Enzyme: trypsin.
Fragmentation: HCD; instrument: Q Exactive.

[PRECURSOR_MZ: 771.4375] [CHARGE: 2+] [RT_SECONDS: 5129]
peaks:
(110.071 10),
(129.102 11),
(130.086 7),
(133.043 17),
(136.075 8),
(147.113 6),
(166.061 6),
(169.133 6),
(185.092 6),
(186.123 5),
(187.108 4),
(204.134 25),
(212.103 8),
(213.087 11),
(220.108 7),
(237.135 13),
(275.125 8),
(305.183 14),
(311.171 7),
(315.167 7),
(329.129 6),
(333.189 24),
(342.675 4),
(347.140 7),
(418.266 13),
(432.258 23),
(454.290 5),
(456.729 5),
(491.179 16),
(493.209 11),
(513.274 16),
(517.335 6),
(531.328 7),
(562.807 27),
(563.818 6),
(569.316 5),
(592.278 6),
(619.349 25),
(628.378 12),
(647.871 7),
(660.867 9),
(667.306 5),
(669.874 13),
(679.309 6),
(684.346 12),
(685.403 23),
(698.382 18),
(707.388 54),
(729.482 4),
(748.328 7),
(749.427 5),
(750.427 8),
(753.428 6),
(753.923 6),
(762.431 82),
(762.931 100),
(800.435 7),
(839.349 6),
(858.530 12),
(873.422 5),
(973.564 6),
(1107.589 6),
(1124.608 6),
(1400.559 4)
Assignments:
147.113 → y1 +K
204.134 → y2 +G
305.183 → y3 +T
418.266 → y4 +L
517.335 → y5 +V
729.482 → y7 +VI
858.530 → y8 +E
973.564 → y9 +D
454.290 → b3 +(fo)-IRR
569.316 → b4 +D
684.346 → b5 +D
456.729 → b7++ +EV
513.274 → b8++ +I
1124.608 → b9 +V
562.807 → b9++
619.349 → b10++ +L
669.874 → b11++ +T
698.382 → b12++ +G
129.102 → y1-H2O
130.086 → y1-NH3
186.123 → y2-H2O
187.108 → y2-NH3
1107.589 → b9-NH3
660.867 → b11-H2O++
762.431 → prec-H2O++
762.931 → prec-H2O++ 13C
Matches:
1. (fo)-IRRDDEVIVLTGK, good
Error: +2.0 ppm
Cleavages seen: 10 of 12
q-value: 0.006
Neutral mass: 1540.860 Da
Residues whose order the peaks leave open: I1-R3